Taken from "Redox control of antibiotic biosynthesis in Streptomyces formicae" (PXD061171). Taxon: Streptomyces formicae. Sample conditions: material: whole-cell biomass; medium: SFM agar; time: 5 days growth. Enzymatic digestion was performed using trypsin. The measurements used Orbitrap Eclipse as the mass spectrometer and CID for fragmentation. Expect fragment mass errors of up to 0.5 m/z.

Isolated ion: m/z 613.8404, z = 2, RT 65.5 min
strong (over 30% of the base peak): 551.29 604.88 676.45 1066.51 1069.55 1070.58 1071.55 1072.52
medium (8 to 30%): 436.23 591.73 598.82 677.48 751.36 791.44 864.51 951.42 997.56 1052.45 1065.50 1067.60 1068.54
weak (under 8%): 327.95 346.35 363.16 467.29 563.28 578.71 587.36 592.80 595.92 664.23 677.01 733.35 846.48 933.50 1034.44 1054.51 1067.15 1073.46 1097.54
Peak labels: y3 363.16, y5 563.28, y6 676.45, y7 791.44, b1 436.23, b2 551.29, b3 664.23, b4 751.36, b5 864.51, b6 951.42, b7 1052.45, b4-H2O 733.35, b5-H2O 846.48, b6-H2O 933.50, b7-H2O 1034.44, precursor-H2O²⁺ 604.88
Candidates:
- (+304.21)-MDLSLSTR: high, 99%
Mods: a TMTpro tag on the N-terminus | Backbone bonds with an ion: 7 of 7 | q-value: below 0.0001 | Neutral mass: 1225.666 Da